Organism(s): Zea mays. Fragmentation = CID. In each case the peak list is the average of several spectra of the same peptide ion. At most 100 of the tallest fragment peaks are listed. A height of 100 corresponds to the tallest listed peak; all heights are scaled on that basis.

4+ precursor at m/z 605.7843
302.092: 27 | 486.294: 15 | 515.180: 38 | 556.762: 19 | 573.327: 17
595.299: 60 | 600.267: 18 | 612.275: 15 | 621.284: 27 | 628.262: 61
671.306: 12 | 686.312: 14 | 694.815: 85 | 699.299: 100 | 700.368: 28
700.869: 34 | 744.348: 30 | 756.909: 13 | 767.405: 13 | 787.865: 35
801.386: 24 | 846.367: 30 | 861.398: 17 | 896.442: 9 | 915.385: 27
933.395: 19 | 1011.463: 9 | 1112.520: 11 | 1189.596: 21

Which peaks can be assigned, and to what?
486.294 = y4 | 573.327 = y5 | 767.405 = y7 | 896.442 = y8 | 1011.463 = y9 | 1112.520 = y10 | 556.762 = y10²⁺ | 621.284 = y11²⁺ | 694.815 = y12²⁺ | 744.348 = y13²⁺ | 787.865 = y14²⁺ | 861.398 = y15²⁺ | 515.180 = b4 | 628.262 = b5 | 699.299 = b6 | 846.367 = b7 | 933.395 = b8 | 612.275 = y11-H2O²⁺ | 915.385 = b8-H2O | 600.267 = a5 | 671.306 = a6 | 302.092 = internal-DEG

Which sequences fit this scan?
HFDDIAFSVFETDEGHSPNKK
Reliability: confident

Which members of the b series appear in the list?
b4, b5, b6, b7 and b8.

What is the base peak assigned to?
It is b6 at m/z 699.299: the first 6 residues (HFDDIA), charge 1+.

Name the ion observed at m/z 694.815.
That peak, m/z 694.815, is y12²⁺: the last 12 residues (FETDEGHSPNKK), charge 2+.

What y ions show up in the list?
y4, y5, y7, y8, y9, y10, y11, y12, y13, y14 and y15.